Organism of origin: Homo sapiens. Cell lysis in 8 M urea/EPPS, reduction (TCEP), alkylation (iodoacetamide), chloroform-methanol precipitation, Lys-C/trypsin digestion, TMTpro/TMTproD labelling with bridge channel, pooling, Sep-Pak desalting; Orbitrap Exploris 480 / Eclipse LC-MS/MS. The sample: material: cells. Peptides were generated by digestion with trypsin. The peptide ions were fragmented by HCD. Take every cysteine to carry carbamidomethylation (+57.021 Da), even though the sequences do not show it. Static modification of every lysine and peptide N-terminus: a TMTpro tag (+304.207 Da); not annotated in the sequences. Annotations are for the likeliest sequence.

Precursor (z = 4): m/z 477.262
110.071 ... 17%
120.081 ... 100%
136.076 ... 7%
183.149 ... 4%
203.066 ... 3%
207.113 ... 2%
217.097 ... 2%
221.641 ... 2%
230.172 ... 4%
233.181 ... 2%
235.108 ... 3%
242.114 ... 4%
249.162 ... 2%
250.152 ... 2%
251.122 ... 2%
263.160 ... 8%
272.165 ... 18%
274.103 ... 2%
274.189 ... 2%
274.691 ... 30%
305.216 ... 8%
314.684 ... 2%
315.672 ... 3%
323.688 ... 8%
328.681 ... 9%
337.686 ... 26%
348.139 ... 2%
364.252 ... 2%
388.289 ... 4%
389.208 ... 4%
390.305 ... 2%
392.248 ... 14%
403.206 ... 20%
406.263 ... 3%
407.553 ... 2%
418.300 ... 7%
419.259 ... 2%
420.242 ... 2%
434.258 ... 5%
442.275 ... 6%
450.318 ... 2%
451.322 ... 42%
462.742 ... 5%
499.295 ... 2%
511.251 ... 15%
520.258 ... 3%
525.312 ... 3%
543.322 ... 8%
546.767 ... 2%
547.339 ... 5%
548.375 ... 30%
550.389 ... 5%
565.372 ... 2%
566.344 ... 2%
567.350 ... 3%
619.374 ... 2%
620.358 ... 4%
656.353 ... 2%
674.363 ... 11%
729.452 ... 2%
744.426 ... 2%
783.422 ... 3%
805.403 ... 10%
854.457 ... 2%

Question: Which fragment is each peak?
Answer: imm(F) = 120.081 | y1 = 451.322 | y2 = 548.375 | y2^2+ = 274.691 | b3^2+ = 337.686 | b4^2+ = 403.206 | b2^2+ = 272.165 | imm(H) = 110.071 | b6-H2O^2+ = 511.251 | b3 = 674.363 | b4 = 805.403 | b3-H2O^2+ = 328.681 | b2 = 543.322 | cleaved tag = 305.216 | b2-H2O^2+ = 263.160 | b1 = 442.275 | b2-H2O = 525.312 | int FS = 235.108 | b6^2+ = 520.258 | b3-H2O = 656.353 | int FS-CO = 207.113 | b1^2+ = 221.641 | b7-H2O^2+ = 546.767 | int FS-H2O = 217.097

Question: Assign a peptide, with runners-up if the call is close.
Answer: HTMMFSATFPK, probability 0.99

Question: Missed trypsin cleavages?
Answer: Missed sites: 0.

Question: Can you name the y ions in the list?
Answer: y1 and y2.